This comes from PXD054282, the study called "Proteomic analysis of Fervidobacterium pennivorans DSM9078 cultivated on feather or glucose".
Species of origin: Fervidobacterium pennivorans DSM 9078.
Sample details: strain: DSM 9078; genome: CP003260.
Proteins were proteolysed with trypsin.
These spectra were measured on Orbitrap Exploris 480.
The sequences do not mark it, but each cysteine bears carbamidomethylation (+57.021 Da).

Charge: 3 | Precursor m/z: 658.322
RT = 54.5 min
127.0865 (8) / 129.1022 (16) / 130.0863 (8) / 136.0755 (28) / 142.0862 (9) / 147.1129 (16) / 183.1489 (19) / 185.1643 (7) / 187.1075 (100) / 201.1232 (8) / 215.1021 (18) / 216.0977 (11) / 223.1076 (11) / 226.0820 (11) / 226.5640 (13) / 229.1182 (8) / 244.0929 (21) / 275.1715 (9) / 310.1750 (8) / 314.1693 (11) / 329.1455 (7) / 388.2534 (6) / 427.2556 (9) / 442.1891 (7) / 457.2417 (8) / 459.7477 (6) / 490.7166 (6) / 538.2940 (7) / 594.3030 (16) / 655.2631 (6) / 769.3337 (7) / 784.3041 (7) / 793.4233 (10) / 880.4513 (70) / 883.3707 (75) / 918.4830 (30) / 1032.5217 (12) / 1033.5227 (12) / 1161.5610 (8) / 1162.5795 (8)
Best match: VEGMHSGANPISGNFSLGAK (confidence 0.90)
Elemental formula: C84H133N25O28S | Intensity explained: 41% | Bonds covered: 9 of 19 | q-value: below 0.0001 | Neutral mass: 1971.944 Da
Peak labels:
127.0865 (8) n/a / 129.1022 (16) y1-H2O / 130.0863 (8) y1-NH3 / 136.0755 (28) n/a / 142.0862 (9) n/a / 147.1129 (16) y1 / 183.1489 (19) n/a / 185.1643 (7) n/a / 187.1075 (100) n/a / 201.1232 (8) a2 / 215.1021 (18) n/a / 216.0977 (11) int. SGA / 223.1076 (11) n/a / 226.0820 (11) n/a / 226.5640 (13) n/a / 229.1182 (8) b2 / 244.0929 (21) n/a / 275.1715 (9) y3 / 310.1750 (8) n/a / 314.1693 (11) n/a / 329.1455 (7) n/a / 388.2534 (6) y4 / 427.2556 (9) n/a / 442.1891 (7) b9 2+ / 457.2417 (8) n/a / 459.7477 (6) n/a / 490.7166 (6) b10 2+ / 538.2940 (7) n/a / 594.3030 (16) y12-NH3 2+ / 655.2631 (6) n/a / 769.3337 (7) b8 / 784.3041 (7) n/a / 793.4233 (10) y8 / 880.4513 (70) y9 / 883.3707 (75) b9 / 918.4830 (30) n/a / 1032.5217 (12) n/a / 1033.5227 (12) n/a / 1161.5610 (8) n/a / 1162.5795 (8) n/a